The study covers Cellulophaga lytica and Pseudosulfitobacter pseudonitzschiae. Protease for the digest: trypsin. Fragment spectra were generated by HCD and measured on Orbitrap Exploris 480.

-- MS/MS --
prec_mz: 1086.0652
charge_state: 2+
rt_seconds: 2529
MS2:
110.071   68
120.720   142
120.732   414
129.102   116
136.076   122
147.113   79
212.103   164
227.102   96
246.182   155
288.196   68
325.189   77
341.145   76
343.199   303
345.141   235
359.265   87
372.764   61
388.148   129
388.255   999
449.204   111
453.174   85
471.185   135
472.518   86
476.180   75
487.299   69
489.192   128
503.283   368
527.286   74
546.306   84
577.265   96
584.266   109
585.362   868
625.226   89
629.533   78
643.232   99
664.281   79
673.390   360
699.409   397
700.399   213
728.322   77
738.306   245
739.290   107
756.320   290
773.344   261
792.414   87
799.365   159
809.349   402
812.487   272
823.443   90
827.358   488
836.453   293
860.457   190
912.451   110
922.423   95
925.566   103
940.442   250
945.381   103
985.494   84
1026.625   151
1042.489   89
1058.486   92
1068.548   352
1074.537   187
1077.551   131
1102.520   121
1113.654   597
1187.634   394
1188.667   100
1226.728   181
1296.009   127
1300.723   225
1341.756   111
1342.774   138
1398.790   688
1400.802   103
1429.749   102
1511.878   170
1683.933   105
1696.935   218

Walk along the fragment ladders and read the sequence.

The 2+ precursor ion, m/z 1086.0652, has neutral mass 2170.116 Da.

y series | from C-terminus | start H2O + H+ (19.018):
y1 147.113: +128.095 = K
y2 246.182: +99.069 = V
y3 359.265: +113.083 = L/I
y5 585.362: +226.097 = maybe E + P; order not shown
y6 699.409: +114.047 = N
y7 812.487: +113.078 = L/I
y8 925.566: +113.079 = L/I
y9 1026.625: +101.059 = T
y10 1113.654: +87.029 = S
y11 1226.728: +113.074 = L/I
y12 1341.756: +115.028 = D
y13 1398.790: +57.034 = G
y14 1511.878: +113.088 = L/I
The last y ion falls 659.25 short of MH+, which corresponds to a stretch of undetermined residues

b ladder, read from the N-terminal end, beginning with a proton (1.007):
b ion 388.148: +387.141 = a stretch of undetermined residues
b ion 489.192: +101.044 = T
b ion 773.344: +284.152 = maybe Q + R; order not shown
b ion 945.381: +172.037 = maybe D + G; order not shown

The complement of y 1511.878 lies 171.06 from b 489.192: maybe G + N; order not shown

That gives (387.141 Da)T(171.06 Da)LGDLSTLLN(226.097 Da)LVK; these steps do not settle the rest. L = Leu or Ile.

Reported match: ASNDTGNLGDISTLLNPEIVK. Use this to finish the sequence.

- ASND: calculated 387.139, observed 387.141
- GN: calculated 171.064, observed 171.06
- PE: calculated 226.095, observed 226.097
The whole peptide comes to 2170.112 Da, against 2170.116 measured.

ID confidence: 0.99
Assignments:
y1-H2O+ 129.102
y1+ 147.113
y2+ 246.182
internal LNP 325.189
internal NPE 341.145
y3+ 359.265
b4+ 388.148
b5-H2O+ 471.185
b5+ 489.192
y5+ 585.362
b7-NH3+ 643.232
y6+ 699.409
b8-NH3+ 756.320
b8+ 773.344
y7+ 812.487
y8+ 925.566
b10+ 945.381
y9+ 1026.625
b11+ 1058.486
p-NH3++ 1077.551
y10+ 1113.654
y11+ 1226.728
y12+ 1341.756
y13+ 1398.790
y14+ 1511.878